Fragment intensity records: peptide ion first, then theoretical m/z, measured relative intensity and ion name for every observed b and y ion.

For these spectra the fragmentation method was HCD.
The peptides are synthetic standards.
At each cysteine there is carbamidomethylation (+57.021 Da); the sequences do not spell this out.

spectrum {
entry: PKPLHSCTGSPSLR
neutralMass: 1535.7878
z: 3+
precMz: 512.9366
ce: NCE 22
m/z (Th)   Height     Annotation
--------------------------------
226.155    22.0       b(2)
287.179    2.0        b(5)^2
330.695    1.0        b(6)^2
410.710    2.0        b(7)^2
461.234    2.0        b(8)^2
472.288    4.0        y(4)
482.729    2.0        y(9)^2
489.745    2.0        b(9)^2
533.261    4.0        b(10)^2
551.259    6.0        y(10)^2
559.320    1.0        y(5)
573.351    2.0        b(5)
616.341    4.0        y(6)
656.327    100.0      y(12)^2
717.389    3.0        y(7)
720.375    5.0        y(13)^2
964.452    2.0        y(9)
}

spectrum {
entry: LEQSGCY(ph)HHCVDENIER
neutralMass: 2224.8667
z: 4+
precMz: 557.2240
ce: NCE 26
m/z (Th)   Height     Annotation
--------------------------------
175.119    20.0       y(1)
209.126    3.0        y(3)^2
243.134    100.0      b(2)
304.162    42.0       y(2)
371.193    5.0        b(3)
417.246    24.0       y(3)
484.513    3.0        b(11)^3
522.855    13.0       b(12)^3
531.289    32.0       y(4)
571.217    6.0        y(12)^3
586.262    11.0       y(9)^2
590.224    17.0       y(13)^3
619.234    82.0       y(14)^3
660.331    25.0       y(5)
661.921    50.0       y(15)^3
704.935    43.0       y(16)^3
775.358    25.0       y(6)
783.779    15.0       b(12)^2
848.300    11.0       b(13)^2
856.321    4.0        y(12)^2
874.427    10.0       y(7)
884.832    26.0       y(13)^2
905.321    14.0       b(14)^2
928.348    38.0       y(14)^2
1034.457   6.0        y(8)
}

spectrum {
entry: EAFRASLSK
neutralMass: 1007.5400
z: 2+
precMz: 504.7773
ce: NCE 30
m/z (Th)   Height     Annotation
--------------------------------
147.113    100.0      y(1)
201.087    11.0       b(2)
234.145    80.0       y(2)
347.229    6.0        y(3)
404.737    8.0        y(7)^2
434.261    7.0        y(4)
440.256    38.0       y(8)^2
662.326    31.0       b(6)
775.410    77.0       b(7)
808.468    14.0       y(7)
862.442    89.0       b(8)
}

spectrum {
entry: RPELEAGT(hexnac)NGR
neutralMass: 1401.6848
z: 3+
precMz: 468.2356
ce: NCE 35
m/z (Th)   Height     Annotation
--------------------------------
175.119    80.4       y(1)
232.140    27.8       y(2)
254.161    60.8       b(2)
346.183    15.5       y(3)
383.204    67.0       b(3)
496.288    38.1       b(4)
625.330    100.0      b(5)
696.367    42.2       b(6)
753.389    54.6       b(7)
}

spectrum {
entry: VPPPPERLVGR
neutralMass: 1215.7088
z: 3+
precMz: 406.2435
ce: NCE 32
m/z (Th)   Height     Annotation
--------------------------------
175.119    4.0        y(1)
197.128    8.0        b(2)
300.701    1.0        y(5)^2
413.748    12.0       y(7)^2
444.293    2.0        y(4)
462.275    54.0       y(8)^2
510.801    100.0      y(9)^2
559.327    9.0        y(10)^2
826.489    3.0        y(7)
923.542    2.0        y(8)
}

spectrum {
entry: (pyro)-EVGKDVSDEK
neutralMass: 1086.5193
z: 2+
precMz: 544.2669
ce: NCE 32
m/z (Th)   Height     Annotation
--------------------------------
147.113    39.0       y(1)
211.108    4.0        b(2)
276.155    100.0      y(2)
391.182    8.0        y(3)
396.224    7.0        b(4)
410.706    5.0        y(7)^2
439.217    23.0       y(8)^2
478.214    34.0       y(4)
488.751    2.0        y(9)^2
511.251    43.0       b(5)
577.283    24.0       y(5)
610.320    29.0       b(6)
692.310    63.0       y(6)
697.352    6.0        b(7)
812.378    82.0       b(8)
820.405    2.0        y(7)
877.426    10.0       y(8)
941.421    9.0        b(9)
}